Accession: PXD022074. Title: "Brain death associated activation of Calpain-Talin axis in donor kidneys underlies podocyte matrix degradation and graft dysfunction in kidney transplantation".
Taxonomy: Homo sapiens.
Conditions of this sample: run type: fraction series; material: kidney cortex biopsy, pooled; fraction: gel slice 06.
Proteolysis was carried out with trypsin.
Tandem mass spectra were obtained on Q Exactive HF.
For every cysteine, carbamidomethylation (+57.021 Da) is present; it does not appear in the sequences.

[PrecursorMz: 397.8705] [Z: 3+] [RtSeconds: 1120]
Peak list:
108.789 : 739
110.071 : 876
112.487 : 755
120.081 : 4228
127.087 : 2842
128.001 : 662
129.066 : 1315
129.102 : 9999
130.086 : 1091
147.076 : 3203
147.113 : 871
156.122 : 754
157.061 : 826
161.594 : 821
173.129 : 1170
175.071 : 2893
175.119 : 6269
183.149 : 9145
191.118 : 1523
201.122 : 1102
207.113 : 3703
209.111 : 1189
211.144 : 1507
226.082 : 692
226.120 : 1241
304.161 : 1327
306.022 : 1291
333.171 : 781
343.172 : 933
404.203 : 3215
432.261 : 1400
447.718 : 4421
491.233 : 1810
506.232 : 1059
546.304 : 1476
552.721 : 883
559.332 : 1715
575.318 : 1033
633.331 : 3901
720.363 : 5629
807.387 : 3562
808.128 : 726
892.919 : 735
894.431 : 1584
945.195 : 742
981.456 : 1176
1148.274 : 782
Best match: PLSSSSSNKER
Estimated probability: 0.99
Chemical formula: C47H82N16O20 | Calculated monoisotopic mass: 1190.5891 Da | Precursor error: +0.5 ppm | Cleavages seen: 9 of 10 | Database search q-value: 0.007 | Protein match: Aminopeptidase N (ANPEP, P15144) | Specificity: one end was not made by the enzyme
Fragment assignments:
mz,ion
147.08,SS-CO internal
157.06,SS-H2O internal
173.13,LS-CO internal
175.07,SS internal
175.12,y1
183.15,a2
201.12,LS internal
211.14,b2
304.16,y2
404.20,y7++
432.26,y3
447.72,y8++
491.23,y9++
546.30,y4
633.33,y5
720.36,y6
807.39,y7
894.43,y8
981.46,y9